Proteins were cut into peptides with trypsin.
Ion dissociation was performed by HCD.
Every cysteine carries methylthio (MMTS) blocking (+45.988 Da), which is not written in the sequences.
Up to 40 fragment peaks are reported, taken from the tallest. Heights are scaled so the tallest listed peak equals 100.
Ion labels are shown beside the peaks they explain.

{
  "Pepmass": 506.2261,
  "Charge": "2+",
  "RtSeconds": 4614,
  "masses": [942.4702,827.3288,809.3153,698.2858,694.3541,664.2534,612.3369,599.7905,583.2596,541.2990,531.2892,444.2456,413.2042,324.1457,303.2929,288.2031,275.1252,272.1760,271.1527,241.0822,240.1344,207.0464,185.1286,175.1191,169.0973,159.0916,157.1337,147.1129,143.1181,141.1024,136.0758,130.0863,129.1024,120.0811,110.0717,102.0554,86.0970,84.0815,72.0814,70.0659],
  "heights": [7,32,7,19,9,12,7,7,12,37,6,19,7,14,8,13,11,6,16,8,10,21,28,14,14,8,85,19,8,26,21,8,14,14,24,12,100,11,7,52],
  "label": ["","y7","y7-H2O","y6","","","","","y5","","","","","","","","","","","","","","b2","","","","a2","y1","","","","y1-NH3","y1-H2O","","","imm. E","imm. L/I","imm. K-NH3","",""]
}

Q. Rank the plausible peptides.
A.
#1 ALEDSSCLK (confidence 0.99)

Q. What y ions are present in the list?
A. y1, y5, y6 and y7.

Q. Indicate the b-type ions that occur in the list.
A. b2.